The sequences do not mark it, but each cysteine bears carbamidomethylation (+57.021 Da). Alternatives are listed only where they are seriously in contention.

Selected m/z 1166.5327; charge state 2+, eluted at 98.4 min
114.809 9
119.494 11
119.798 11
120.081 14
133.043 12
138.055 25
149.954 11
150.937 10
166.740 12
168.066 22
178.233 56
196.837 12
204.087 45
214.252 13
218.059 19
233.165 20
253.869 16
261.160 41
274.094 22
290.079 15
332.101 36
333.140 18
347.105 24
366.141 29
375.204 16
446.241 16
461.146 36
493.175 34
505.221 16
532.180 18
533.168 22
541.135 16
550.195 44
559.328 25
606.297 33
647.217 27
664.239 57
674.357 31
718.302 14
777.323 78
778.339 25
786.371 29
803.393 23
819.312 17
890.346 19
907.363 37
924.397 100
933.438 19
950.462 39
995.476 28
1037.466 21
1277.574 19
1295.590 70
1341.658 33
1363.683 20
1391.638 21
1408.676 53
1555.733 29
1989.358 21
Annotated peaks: 333.140 y_3, 493.175 y_4, 550.195 y_5, 664.239 y_6, 777.323 y_7, 924.397 y_8, 1037.466 y_9, 261.160 b_2, 446.241 b_4, 559.328 b_5, 674.357 b_6, 803.393 b_7, 950.462 b_8, 1295.590 b_11, 1408.676 b_12, 1555.733 b_13, 532.180 y_5-H2O, 533.168 y_5-NH3, 647.217 y_6-NH3, 907.363 y_8-NH3, 786.371 b_7-NH3, 933.438 b_8-NH3, 1277.574 b_11-H2O, 1391.638 b_12-NH3, 233.165 a_2, 218.059 internal-GC, 290.079 internal-CE, 332.101 internal-NGC, 347.105 internal-GCE, 375.204 internal-FLN, 461.146 internal-NGCE, 120.081 imm(F), 133.043 imm(C(cam))
Candidate peptides: {"FLANLDEFTEDIFLNGCENA": "99%"}
Mods: only the fixed ones
Molecular formula: C103H150N24O36S
Monoisotopic mass: 2331.0365 Da
Backbone bonds with an ion: 13 of 19
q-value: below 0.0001
Observed mass: 2331.051 Da
Residues whose order the peaks leave open: F1-L2, A3-N4, T9-D11, E18-A20

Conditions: Protein digestion was performed with trypsin. Fragmentation: HCD; instrument: Orbitrap Fusion Lumos.